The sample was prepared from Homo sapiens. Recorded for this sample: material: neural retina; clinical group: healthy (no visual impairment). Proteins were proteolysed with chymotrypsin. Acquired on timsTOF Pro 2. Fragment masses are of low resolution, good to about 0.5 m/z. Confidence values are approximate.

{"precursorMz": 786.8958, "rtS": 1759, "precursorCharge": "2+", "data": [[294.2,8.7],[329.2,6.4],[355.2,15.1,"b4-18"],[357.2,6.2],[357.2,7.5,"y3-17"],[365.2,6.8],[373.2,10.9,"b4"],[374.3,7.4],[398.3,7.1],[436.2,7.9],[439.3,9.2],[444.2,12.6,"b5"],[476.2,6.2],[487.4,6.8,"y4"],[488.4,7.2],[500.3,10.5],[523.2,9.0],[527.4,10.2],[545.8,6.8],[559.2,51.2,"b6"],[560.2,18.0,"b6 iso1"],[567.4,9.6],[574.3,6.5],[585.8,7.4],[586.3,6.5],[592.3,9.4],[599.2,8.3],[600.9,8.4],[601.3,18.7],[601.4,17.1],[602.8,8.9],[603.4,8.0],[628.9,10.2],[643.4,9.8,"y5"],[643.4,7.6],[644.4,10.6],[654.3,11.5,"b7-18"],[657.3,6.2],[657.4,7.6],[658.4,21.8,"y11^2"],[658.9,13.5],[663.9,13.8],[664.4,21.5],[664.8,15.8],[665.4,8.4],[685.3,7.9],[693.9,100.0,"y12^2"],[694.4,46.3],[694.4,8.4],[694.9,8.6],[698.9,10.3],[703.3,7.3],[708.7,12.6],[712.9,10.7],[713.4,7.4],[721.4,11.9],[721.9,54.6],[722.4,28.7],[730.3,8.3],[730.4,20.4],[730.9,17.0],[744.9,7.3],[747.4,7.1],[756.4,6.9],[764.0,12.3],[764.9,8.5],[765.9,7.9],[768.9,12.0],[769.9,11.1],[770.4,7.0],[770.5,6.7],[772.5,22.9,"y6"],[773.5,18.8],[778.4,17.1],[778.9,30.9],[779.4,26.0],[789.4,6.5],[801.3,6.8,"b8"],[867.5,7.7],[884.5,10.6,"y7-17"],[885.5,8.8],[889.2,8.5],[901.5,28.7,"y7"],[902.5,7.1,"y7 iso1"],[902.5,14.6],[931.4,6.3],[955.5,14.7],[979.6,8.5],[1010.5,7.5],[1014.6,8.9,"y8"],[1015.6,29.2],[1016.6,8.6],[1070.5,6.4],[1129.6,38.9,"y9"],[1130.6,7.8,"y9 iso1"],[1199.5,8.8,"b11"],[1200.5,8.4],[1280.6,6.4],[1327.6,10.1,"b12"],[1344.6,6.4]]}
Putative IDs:
* ADADADLEERLKNL, probability 0.99
Modifications: none; Monoisotopic mass: 1571.7791 Da; Precursor error: -1.3 ppm; Share of listed intensity explained: 31%; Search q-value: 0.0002; Organism: Homo sapiens; Measured neutral mass: 1571.777 Da